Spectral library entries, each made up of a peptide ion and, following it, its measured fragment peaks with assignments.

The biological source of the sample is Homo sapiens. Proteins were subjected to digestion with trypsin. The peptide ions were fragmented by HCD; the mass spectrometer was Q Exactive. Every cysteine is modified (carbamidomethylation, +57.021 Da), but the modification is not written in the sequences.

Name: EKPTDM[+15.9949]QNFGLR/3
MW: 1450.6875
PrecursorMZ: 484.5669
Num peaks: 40
110.071 7
115.086 4
120.080 31 F immonium
129.102 100
130.086 5
139.086 5
143.118 4 int(GL-CO)
147.112 9
158.092 8 y(1)-NH3
171.112 8 int(GL)
175.118 31 y(1)
199.108 6 int(PT)
203.118 4
222.123 7
225.831 6
240.133 43 b(2)-H2O
288.201 7 y(2)
314.134 11 int(PTD)
327.166 7
345.224 41 y(3)
350.652 5 b(6)-H2O^2
426.703 9
445.884 5
446.219 5
451.559 7
457.233 6
467.218 8
472.888 11
478.566 6 precursor-H2O^3
486.270 7
492.292 39 y(4)
552.955 9
553.270 19
589.301 9
589.767 7
597.781 20 y(10)^2
606.331 21 y(5)
700.323 7
717.363 11 y(6)-NH3
734.398 5 y(6)
Chance of being right: 99%

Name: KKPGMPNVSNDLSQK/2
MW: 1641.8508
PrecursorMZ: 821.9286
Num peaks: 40
110.071 29
127.086 8
129.102 100 y(1)-H2O
130.086 14 y(1)-NH3
147.112 16 y(1)
155.081 72
195.075 12
204.133 12
212.102 33
213.085 17
216.096 8
222.159 8
223.155 12
225.838 10
251.149 13
257.159 10 y(2)-H2O
257.196 21 b(2)
258.148 11
286.121 24 int(PGM)
311.170 17 int(PNV)
317.108 12 int(SND)
362.202 19 y(3)
475.285 17 y(4)
542.310 12 b(5)
551.276 13 y(10)^2
596.284 8 int(PGMPNV)
627.266 11 int(PNVSND)
662.351 61
693.834 44 y(13)^2
757.882 20 y(14)^2
759.387 20
768.384 20
791.383 21 y(7)
813.423 11 precursor-NH3^2
813.912 12
912.382 8
1084.513 8 y(10)-NH3
1101.547 52 y(10)
1289.592 8
1386.658 44 y(13)
Chance of being right: 99%